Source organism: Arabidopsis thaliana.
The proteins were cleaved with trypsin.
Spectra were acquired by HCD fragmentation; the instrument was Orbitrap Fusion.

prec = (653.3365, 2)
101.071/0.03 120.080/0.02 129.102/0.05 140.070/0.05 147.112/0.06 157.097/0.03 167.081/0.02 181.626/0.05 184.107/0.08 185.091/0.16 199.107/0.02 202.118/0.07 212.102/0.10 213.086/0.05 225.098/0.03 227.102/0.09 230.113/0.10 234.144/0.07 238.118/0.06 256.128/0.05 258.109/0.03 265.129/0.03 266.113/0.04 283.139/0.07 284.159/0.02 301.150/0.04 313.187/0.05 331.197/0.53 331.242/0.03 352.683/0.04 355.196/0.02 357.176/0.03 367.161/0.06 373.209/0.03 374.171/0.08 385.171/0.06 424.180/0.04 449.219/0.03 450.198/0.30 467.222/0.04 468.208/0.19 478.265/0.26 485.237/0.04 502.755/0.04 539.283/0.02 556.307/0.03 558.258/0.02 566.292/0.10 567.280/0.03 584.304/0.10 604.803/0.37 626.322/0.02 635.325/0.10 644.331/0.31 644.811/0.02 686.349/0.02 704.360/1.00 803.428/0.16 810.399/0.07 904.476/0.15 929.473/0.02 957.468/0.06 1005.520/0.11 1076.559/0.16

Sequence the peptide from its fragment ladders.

The neutral mass calculated from the precursor m/z 653.3365 and charge 2+ is 1304.658 Da.

y series from the C-terminal end, starting value H2O + H+ (19.018):
y1 147.112: +128.094 = K
y2 234.144: +87.032 = S
y3 331.197: +97.053 = P
y4 478.265: +147.068 = F
y6 704.360: +226.095 = tentatively E + P, order unknown
y7 803.428: +99.068 = V
y8 904.476: +101.048 = T
y9 1005.520: +101.044 = T
y10 1076.559: +71.039 = A
The gap from the last y ion to the whole peptide (MH+) is 229.11, which corresponds to tentatively Q + T, order unknown

The b ions, taken from the N-terminus, build up from a proton (1.007):
b2 230.113: +229.106 = tentatively Q + T, order unknown
b3 301.150: +71.037 = A

That gives [gap 229.106]ATTV[gap 226.095]FPSK; these steps do not settle the rest.

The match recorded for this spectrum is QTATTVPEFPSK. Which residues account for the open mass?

QT accounts for the 229.106 gap (calc. 229.106).
PE accounts for the 226.095 gap (calc. 226.095).
The whole peptide comes to 1304.661 Da, against 1304.658 measured.

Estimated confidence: 99%
Fragment assignments:
a(1): 101.071
F immonium: 120.080
y(1)-H2O: 129.102
y(1): 147.112
internal PS-CO: 157.097
internal PS-H2O: 167.081
internal PS: 185.091
internal PE-CO: 199.107
a(2): 202.118
b(2)-H2O: 212.102
b(2)-NH3: 213.086
internal PE: 227.102
b(2): 230.113
y(2): 234.144
b(3)-H2O: 283.139
b(3): 301.150
y(3)-H2O: 313.187
y(3): 331.197
y(6)++: 352.683
internal ATTV: 373.209
internal PEF: 374.171
b(4)-NH3: 385.171
y(4): 478.265
b(5)-H2O: 485.237
internal PEFPS: 558.258
b(6)-H2O: 584.304
p-H2O++: 644.331
y(6)-H2O: 686.349
y(6): 704.360
y(7): 803.428
b(8)-H2O: 810.399
y(8): 904.476
b(9)-H2O: 957.468
y(9): 1005.520
y(10): 1076.559